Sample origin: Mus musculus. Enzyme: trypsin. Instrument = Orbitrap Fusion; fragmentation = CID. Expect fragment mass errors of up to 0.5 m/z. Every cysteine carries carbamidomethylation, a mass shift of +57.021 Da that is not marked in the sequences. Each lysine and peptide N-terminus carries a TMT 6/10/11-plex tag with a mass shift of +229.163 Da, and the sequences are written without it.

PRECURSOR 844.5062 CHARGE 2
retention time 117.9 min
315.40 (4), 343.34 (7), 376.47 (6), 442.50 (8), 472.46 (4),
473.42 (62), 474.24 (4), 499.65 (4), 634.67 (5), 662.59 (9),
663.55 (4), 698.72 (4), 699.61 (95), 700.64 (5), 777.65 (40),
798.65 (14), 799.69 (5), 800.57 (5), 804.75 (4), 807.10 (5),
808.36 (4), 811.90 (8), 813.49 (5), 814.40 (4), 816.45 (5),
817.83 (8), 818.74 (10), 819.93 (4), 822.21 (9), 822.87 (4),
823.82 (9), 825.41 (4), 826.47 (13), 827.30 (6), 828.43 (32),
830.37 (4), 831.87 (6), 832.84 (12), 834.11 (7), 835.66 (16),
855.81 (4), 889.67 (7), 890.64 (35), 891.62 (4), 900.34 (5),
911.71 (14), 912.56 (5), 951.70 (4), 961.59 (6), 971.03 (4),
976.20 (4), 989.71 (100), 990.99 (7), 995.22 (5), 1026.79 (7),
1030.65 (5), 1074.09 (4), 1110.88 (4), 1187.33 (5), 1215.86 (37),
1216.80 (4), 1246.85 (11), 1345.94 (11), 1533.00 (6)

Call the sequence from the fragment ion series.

Given a precursor m/z of 844.5062 and a charge of 2+, the neutral mass equals 1686.998 Da.

y series | from C-terminus | start H2O + H+ (19.018):
y1 376.47: +357.45 = K(+229.16)
y2 473.42: +96.95 = P
y4 699.61: +226.19 = a gap (could be E + P, or L/I + L/I, in either order)
y5 798.65: +99.04 = V
y6 911.71: +113.06 = L/I
y7 1026.79: +115.08 = D
y9 1246.85: +220.06 = a gap (could be G + Y, in either order)
y10 1345.94: +99.09 = V
From the final y ion to the full peptide (MH+): 342.07 = L/I with the terminal +229.16

b ladder as read from the N-terminus, with a proton (1.007) as the base:
b1 343.34: +342.33 = L/I with the terminal +229.16
b2 442.50: +99.16 = V
b3 499.65: +57.15 = G
b4 662.59: +162.94 = Y
b5 777.65: +115.06 = D
b6 890.64: +112.99 = L/I
b7 989.71: +99.07 = V
b9 1215.86: +226.15 = a gap (could be E + P, or L/I + L/I, in either order)
From the last b ion to the whole peptide (MH+, less water): 454.13 = a gap (could be K(+229.16) + P, in either order)

These singly charged ions give only part of the sequence: LVGYDLV[226.15 Da]PK. Any L could be I.

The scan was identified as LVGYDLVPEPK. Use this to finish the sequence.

226.15 = PE (calculated 226.095)
The peptide's calculated mass is 1686.996 Da.

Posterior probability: 99%
Assignments: 376.47 is y1 +K, 473.42 is y2 +P, 699.61 is y4 +PE, 798.65 is y5 +V, 911.71 is y6 +L, 1026.79 is y7 +D, 1246.85 is y9 +GY, 1345.94 is y10 +V, 343.34 is b1 +L, 442.50 is b2 +V, 499.65 is b3 +G, 662.59 is b4 +Y, 777.65 is b5 +D, 890.64 is b6 +L, 989.71 is b7 +V, 1215.86 is b9 +PE, 315.40 is a1, 634.67 is a4, 835.66 is precursor-H2O++, 474.24 is y2 iso1, 663.55 is b4 iso1, 700.64 is y4 iso1, 799.69 is y5 iso1, 891.62 is b6 iso1, 912.56 is y6 iso1, 1216.80 is b9 iso1